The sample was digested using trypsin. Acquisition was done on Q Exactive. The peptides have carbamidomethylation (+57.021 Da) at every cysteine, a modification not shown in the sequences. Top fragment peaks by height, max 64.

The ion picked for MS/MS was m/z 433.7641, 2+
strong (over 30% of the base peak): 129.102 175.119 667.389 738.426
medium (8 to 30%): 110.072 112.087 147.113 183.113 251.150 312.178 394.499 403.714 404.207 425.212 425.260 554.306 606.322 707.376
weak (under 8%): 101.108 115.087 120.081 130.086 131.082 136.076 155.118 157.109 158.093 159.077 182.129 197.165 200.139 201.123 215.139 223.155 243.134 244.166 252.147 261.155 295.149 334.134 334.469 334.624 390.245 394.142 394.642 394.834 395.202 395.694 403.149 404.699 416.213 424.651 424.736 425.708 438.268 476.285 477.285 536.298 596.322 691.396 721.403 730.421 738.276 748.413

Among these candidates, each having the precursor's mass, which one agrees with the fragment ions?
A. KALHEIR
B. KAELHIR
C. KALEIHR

C, sequence KALEIHR. Matched b and y ions: 5 for A, 5 for B and 7 for C.

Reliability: confident
Ions assigned: a1 = 101.108, immonium H = 110.072, immonium R-NH3 = 112.087, y1-H2O = 157.109, y1-NH3 = 158.093, y1 = 175.119, b2-H2O = 182.129, b2-NH3 = 183.113, b2 = 200.139, internal LE-CO = 215.139, internal IH-CO = 223.155, internal LE = 243.134, internal IH = 251.150, y2-NH3 = 295.149, y2 = 312.178, y3 = 425.260, y4-H2O = 536.298, y4 = 554.306, y5 = 667.389, y6-NH3 = 721.403, y6 = 738.426